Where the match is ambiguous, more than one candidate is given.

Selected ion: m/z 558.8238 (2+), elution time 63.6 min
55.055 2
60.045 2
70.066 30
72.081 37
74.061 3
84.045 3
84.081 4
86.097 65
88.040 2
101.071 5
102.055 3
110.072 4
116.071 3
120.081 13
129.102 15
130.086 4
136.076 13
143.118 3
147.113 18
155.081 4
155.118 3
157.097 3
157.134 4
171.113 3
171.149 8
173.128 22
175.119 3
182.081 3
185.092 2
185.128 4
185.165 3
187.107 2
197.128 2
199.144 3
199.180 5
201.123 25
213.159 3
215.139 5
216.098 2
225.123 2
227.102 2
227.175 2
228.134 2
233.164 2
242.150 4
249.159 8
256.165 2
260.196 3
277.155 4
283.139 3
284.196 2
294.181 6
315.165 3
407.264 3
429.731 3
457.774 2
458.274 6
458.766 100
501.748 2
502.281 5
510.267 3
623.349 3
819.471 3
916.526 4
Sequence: LSPGQQVLFK - 99%
Mass error: -0.8 ppm
Explained intensity: 76%
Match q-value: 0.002
Protein match: cytochrome-b5 reductase (CNAG_05462, J9VWT4)
Protein positions: 189-198
Taxon: Cryptococcus neoformans
Measured neutral mass: 1115.633 Da
Cleavage: one end was not made by the enzyme
Order taken from the database: G4-V7
Peak identities: 458.766 [y(8) 2+]; 86.097 [immonium L/I]; 72.081 [immonium V]; 70.066 [immonium P]; 201.123 [b(2)]; 173.128 [a(2)]; 147.113 [y(1)]; 129.102 [y(1)-H2O]; 120.081 [immonium F]; 294.181 [y(2)]; 502.281 [y(9) 2+]; 101.071 [immonium Q]; 84.081 [immonium K-NH3]; 130.086 [y(1)-NH3]; 916.526 [y(8)]; 155.081 [internal-PG]; 277.155 [y(2)-NH3]; 84.045 [immonium Q-NH3]; 185.165 [internal-VL-CO]; 819.471 [y(7)]; 283.139 [internal-PGQ]; 623.349 [internal-PGQQVL]; 157.097 [internal-SP-CO]; 510.267 [internal-PGQQV]; 213.159 [internal-VL]; 407.264 [y(3)]; 228.134 [internal-QV]; 60.045 [immonium S]; 185.092 [internal-SP]

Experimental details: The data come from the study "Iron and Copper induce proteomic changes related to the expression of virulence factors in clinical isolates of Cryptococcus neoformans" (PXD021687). This sample is of Cryptococcus neoformans VNI origin. The sample: strain: clinical isolate 2807 (VNI); material: cytoplasmic protein extract of yeast cells; medium: minimal medium. Digested with trypsin. What were the spectra measured on? Q Exactive HF.